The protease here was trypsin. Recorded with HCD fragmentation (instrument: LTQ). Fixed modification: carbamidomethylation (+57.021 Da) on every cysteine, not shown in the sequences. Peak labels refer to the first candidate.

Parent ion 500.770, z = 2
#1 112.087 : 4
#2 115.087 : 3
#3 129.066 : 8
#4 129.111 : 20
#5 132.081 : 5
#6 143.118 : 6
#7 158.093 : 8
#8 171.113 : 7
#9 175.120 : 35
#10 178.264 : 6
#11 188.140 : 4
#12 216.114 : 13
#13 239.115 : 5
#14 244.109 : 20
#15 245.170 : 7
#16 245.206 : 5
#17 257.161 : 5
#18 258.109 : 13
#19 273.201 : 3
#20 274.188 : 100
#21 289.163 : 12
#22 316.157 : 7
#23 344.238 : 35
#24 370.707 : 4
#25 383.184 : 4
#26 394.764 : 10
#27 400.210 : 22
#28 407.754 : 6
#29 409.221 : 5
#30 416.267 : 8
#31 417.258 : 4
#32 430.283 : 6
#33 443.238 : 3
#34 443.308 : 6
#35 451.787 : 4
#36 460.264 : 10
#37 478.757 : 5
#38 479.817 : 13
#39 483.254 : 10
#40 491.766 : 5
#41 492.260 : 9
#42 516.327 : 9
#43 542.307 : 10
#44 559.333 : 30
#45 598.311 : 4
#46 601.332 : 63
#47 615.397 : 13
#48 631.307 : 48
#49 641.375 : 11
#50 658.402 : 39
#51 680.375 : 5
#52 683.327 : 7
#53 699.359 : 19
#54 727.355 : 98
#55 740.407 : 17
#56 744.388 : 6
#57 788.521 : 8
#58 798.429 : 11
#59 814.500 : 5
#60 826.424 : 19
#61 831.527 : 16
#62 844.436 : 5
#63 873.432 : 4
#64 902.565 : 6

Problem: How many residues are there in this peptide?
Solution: It contains 8 residues.

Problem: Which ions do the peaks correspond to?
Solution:
m/z 175.120: y_1
m/z 274.188: y_2
m/z 601.332: y_5
m/z 244.109: b_2
m/z 400.210: b_3
m/z 598.311: b_5
m/z 727.355: b_6
m/z 826.424: b_7
m/z 158.093: y_1-NH3
m/z 257.161: y_2-NH3
m/z 740.407: y_6-NH3
m/z 370.707: y_6-NH3++
m/z 383.184: b_3-NH3
m/z 216.114: a_2
m/z 699.359: a_6
m/z 798.429: a_7
m/z 491.766: precursor-H2O++
m/z 492.260: precursor-NH3++
m/z 112.087: immonium R-NH3

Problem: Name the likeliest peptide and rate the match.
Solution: GWRPTEVR
Match confidence: confident, 99%
Other candidates: -

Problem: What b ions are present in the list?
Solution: b2, b3, b5, b6 and b7.

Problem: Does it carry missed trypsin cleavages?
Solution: There are none.